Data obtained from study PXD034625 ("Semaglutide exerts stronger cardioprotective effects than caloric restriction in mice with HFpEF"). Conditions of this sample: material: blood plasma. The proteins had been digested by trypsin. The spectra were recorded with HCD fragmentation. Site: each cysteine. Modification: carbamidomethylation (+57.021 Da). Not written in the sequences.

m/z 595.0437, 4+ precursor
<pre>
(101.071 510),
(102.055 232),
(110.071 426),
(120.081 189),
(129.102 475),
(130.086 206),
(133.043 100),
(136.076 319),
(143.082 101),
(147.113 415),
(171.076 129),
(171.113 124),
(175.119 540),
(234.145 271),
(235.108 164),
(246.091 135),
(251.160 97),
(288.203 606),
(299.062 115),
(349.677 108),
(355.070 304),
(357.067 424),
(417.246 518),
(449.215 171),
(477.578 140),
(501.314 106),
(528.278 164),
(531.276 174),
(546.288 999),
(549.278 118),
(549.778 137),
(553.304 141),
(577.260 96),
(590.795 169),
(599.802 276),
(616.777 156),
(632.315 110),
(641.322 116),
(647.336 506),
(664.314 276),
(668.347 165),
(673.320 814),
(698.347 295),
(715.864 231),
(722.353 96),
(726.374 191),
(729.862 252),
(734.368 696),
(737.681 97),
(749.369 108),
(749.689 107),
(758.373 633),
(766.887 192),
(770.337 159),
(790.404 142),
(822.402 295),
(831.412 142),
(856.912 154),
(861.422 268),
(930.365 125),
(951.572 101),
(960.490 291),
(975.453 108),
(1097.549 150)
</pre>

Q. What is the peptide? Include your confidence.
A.
1) LGQYRNEVHTM[Oxidation]LGQSTEEIR (very strong, 99%)

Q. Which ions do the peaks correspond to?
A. immonium Q at 101.07 | immonium E at 102.06 | immonium H at 110.07 | immonium Y at 136.08 | b2 at 171.11 | y1 at 175.12 | y2 at 288.20 | y3 at 417.25 | b11+++ at 449.22 | y4-H2O at 528.28 | y4 at 546.29 | b9++ at 549.28 | b9++ M+1 at 549.78 | b10++ at 599.80 | y5 at 647.34 | b11-H2O++ at 664.31 | b11++ at 673.32 | b12++ at 729.86 | y6 at 734.37 | b13-H2O++ at 749.37 | b13++ at 758.37 | b14++ at 822.40 | b15-H2O++ at 856.91 | b7 at 861.42 | b8 at 960.49 | b9 at 1097.55

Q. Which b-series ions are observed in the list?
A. b2, b7, b8, b9, b10, b11, b12, b13 and b14.

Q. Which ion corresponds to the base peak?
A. m/z: 546.288 | Ion: y4 | Description: the last 4 residues (EEIR), charge 1+

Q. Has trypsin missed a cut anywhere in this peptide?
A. The missed-cleavage count is 1, with no cut after R5.